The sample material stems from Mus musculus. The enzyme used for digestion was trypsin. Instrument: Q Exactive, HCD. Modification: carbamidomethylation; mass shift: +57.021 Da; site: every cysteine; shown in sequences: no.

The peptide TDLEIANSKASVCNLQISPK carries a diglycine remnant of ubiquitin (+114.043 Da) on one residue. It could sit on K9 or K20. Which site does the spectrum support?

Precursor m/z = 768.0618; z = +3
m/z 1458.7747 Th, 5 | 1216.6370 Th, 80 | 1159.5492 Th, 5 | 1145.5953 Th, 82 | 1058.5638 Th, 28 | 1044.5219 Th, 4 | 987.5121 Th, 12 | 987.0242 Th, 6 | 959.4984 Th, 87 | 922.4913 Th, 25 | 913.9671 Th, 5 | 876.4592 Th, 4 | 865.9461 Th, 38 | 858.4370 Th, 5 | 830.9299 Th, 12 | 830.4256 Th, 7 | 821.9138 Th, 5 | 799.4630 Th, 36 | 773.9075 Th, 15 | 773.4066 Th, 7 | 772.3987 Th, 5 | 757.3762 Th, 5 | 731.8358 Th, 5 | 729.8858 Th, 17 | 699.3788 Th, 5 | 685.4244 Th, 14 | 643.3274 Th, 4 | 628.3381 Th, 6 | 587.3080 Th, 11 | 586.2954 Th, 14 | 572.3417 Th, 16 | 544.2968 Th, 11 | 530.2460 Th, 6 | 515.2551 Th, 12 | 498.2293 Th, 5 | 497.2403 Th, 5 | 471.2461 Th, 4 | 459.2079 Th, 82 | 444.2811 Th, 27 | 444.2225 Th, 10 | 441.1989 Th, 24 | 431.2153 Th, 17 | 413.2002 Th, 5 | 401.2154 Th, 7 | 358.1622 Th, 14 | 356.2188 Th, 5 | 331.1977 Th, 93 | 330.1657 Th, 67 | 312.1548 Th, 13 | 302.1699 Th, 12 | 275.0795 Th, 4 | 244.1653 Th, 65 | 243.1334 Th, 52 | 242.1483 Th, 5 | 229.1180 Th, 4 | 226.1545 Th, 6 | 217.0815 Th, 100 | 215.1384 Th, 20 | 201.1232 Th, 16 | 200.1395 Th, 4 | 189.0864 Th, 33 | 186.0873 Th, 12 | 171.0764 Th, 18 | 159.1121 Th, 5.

ion(s): y(3) at 331.1977, y(8) at 959.4984 and y(10) at 1145.5953 | fits: K9 | does not fit: K20. The site is K9: TDLEIANSK(+114.04)ASVCNLQISPK.

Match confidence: secure, 99%
Identified fragments:
y(2)	244.1653
y(3)	331.1977
y(4)	444.2811
y(5)	572.3417
y(6)	685.4244
y(7)	799.4630
y(8)	959.4984
y(9)	1058.5638
y(10)	1145.5953
y(11)	1216.6370
y(12)	1458.7747
y(12)^2	729.8858
y(13)^2	773.4066
y(14)^2	830.4256
y(15)^2	865.9461
y(16)^2	922.4913
b(2)	217.0815
b(3)	330.1657
b(4)	459.2079
b(6)	643.3274
b(7)	757.3762
y(2)-H2O	226.1545
y(8)-H2O^2	471.2461
y(14)-NH3^2	821.9138
y(16)-NH3^2	913.9671
b(3)-H2O	312.1548
b(4)-H2O	441.1989
a(2)	189.0864
a(3)	302.1699
a(4)	431.2153
AN internal	186.0873
IS internal	201.1232
LE-CO internal	215.1384
DL internal	229.1180
LQ internal	242.1483
LE internal	243.1334
CN internal	275.0795
LEI internal	356.2188
DLE internal	358.1622
SK(+114.04)A internal	401.2154
NSK(+114.04) internal	444.2225
ANSK(+114.04) internal	515.2551
y(14)^2+i	830.9299